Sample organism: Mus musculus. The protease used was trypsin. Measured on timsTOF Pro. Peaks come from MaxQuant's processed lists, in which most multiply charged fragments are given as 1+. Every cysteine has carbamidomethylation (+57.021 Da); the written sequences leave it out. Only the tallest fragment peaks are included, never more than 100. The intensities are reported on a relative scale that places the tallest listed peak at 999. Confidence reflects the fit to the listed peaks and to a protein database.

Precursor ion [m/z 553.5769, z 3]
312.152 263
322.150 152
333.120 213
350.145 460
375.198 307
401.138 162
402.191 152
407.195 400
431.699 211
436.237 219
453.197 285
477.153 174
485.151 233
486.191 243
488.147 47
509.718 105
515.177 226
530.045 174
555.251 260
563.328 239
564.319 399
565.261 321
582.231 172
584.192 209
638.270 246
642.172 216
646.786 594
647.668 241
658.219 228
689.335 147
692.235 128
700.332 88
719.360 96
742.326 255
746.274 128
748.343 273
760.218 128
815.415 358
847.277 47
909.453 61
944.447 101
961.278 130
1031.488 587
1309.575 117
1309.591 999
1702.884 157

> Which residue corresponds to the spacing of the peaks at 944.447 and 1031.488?
The gap equals 87.041 and corresponds to serine (S), which has a residue mass of 87.032.

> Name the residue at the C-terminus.
K, that is, lysine.

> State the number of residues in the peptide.
A total of 12 residues.

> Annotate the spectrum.
563.328 (y(4)), 815.415 (y(6) +HD), 944.447 (y(7) +E), 1031.488 (y(8) +S), 1309.575 (y(10) +YD), 748.343 (y(11)++ +W), 350.145 (b(2) +YW), 646.786 (y(10)-NH3++), 322.150 (a(2))

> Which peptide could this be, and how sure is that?
YWYDSEHDPYRK [very strong, 99%]

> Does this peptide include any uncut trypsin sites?
No cut occurred after R11, so the count is 1.

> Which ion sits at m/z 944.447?
m/z 944.447 is y(7): the last 7 residues (EHDPYRK), charge 1+.

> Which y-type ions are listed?
y4, y6, y7, y8, y10 and y11.

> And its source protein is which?
Protein transport protein Sec16A (Sec16a, E9QAT4), residues 1306 to 1317.